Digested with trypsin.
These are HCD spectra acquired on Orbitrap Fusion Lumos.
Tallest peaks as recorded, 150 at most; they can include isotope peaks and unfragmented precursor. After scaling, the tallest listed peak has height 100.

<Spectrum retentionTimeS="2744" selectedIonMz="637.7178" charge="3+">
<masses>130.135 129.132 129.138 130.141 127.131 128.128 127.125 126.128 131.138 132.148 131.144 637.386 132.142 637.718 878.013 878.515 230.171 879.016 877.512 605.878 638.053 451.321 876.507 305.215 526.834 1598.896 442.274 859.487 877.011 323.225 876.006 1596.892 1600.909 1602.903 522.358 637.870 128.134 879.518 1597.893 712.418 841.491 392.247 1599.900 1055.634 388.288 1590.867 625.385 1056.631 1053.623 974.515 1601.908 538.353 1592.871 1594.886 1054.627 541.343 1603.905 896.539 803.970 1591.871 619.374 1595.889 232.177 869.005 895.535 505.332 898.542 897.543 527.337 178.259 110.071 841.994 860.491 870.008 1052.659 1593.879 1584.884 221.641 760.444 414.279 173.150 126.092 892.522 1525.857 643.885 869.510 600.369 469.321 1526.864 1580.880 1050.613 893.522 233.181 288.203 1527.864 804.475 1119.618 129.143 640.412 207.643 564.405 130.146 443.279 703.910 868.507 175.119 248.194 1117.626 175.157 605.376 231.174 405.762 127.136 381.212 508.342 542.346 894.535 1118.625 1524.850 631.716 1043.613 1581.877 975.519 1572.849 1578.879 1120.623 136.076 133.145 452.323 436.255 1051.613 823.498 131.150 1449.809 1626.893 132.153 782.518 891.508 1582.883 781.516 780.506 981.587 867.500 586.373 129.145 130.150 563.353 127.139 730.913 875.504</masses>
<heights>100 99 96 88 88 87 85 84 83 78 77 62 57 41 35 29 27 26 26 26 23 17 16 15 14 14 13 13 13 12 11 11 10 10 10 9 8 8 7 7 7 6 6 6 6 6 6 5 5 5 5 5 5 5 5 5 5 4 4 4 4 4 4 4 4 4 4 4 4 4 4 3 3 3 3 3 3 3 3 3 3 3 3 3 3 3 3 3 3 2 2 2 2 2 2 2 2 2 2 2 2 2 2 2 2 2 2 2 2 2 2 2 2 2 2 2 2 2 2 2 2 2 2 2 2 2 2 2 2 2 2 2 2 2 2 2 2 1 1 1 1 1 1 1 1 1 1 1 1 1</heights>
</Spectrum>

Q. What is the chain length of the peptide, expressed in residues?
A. 9 residues.

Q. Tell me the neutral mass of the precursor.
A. Mass (neutral) 1910.132 Da, computed as (m/z − 1.00728) × 3.

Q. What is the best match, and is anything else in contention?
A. [TMTpro]-SLK[TMTpro]DFSSSK[TMTpro]
Confidence in the match: very strong, 99%

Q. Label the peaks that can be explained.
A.
126.128 → reporter ion
127.125 → reporter ion
127.131 → reporter ion
127.136 → reporter ion
127.139 → reporter ion
128.128 → reporter ion
128.134 → reporter ion
129.132 → reporter ion
129.138 → reporter ion
129.143 → reporter ion
129.145 → reporter ion
130.135 → reporter ion
130.141 → reporter ion
130.146 → reporter ion
131.138 → reporter ion
131.144 → reporter ion
131.150 → reporter ion
132.142 → reporter ion
132.148 → reporter ion
132.153 → reporter ion
133.145 → reporter ion
305.215 → tag ion
392.247 → b1
451.321 → y1
452.323 → y1 iso1
469.321 → b3²⁺
505.332 → b2
526.834 → b4²⁺
527.337 → b4²⁺ iso1
538.353 → y2
600.369 → b5²⁺
625.385 → y3
631.716 → precursor-H2O³⁺
637.718 → precursor³⁺
638.053 → precursor³⁺ iso1
643.885 → b6²⁺
703.910 → y7²⁺
712.418 → y4
730.913 → b8²⁺
859.487 → y5
860.491 → y5 iso1
974.515 → y6
975.519 → y6 iso1
1052.659 → b4

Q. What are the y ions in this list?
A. y1, y2, y3, y4, y5, y6 and y7.